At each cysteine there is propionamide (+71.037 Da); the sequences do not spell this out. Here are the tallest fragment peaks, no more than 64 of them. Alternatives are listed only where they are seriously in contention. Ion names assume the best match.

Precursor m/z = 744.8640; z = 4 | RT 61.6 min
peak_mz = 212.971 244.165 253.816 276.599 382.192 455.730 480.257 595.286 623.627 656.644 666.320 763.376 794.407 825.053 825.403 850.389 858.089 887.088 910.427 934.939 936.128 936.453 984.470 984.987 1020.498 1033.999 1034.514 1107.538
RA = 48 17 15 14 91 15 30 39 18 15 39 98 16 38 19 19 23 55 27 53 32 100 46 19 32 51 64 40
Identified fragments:
mz,ion
480.257,y4
595.286,y5 +D
666.320,y6 +A
763.376,y7 +P
382.192,y7^2
910.427,y8 +F
455.730,y8^2
825.053,y21^3
858.089,y22^3 +V
887.088,y23^3 +S
936.128,y24^3 +F
934.939,b16^2
623.627,b16^3
984.470,b17^2 +V
656.644,b17^3
1033.999,b18^2 +V
1107.538,b19^2 +F
Possible peptides:
#1 GLFSVDAERVPCRHDDVVFPADASFR	90%
Error: -2.7 ppm; Backbone bonds with an ion: 11 of 25; Protein: Protein amnionless (AMN, F1MQD9); Position in protein: 126-151; Taxon: Bos taurus; Measured neutral mass: 2975.427 Da

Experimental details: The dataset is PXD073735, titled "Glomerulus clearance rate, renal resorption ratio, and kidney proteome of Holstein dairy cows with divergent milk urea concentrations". The sample material stems from Bos taurus. Kidney cortex and medulla powder was lysed, separated by SDS-PAGE, and each lane cut into 10 slices for in-gel trypsin digestion. Peptides were run on EASY-nLC 1200 C18 nanoLC with a Q Exactive HF Orbitrap; slice data merged per animal. Sample conditions: strain: German Holstein; material: kidney cortex and medulla; medium: total mixed ration, 15% crude protein. Proteins were cut into peptides with trypsin. Mass spectrometer: Q Exactive HF.